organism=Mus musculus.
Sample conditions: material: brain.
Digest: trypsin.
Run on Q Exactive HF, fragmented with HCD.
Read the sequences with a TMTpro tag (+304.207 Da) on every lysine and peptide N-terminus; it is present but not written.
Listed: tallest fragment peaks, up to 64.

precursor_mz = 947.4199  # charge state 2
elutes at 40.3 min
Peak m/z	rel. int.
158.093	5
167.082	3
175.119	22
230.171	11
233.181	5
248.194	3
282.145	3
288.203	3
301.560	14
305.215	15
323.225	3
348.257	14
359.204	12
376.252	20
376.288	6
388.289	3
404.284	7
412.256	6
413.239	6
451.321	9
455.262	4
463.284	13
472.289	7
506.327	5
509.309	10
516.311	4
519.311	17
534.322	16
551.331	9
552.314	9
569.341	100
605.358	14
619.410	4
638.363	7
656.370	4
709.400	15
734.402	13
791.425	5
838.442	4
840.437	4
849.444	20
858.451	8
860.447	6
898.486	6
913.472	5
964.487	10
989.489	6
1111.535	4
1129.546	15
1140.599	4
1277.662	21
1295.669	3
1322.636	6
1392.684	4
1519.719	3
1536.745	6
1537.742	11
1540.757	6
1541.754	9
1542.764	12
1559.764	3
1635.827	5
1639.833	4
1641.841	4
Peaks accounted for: 175.119 y1; 288.203 y2; 472.289 y4; 569.341 y5; 376.252 b1; 463.284 b2; 534.322 b3; 605.358 b4; 734.402 b5; 791.425 b6; 158.093 y1-NH3; 455.262 y4-NH3; 551.331 y5-H2O; 552.314 y5-NH3; 638.363 y6-H3PO4; 709.400 y7-H3PO4; 838.442 y8-H3PO4; 516.311 b3-H2O; 860.447 b7-H3PO4; 989.489 b8-H3PO4; 348.257 a1; 506.327 a3; 282.145 int PPS; 305.215 whole tag
Proposed sequence: ASAAEGS[+79.9663]EAS[+79.9663]PPSLR
ID confidence: very strong
Mods: phosphorylation on S7 and phosphorylation on S10 | Formula: C66[13C]7H123N19[15N]2O33P2 | Intensity explained: 52% | Bonds covered: 10 of 14 | Protein's organism: Mus musculus | Neutral mass: 1892.825 Da | Order taken from the database: S7-S10, P12-S13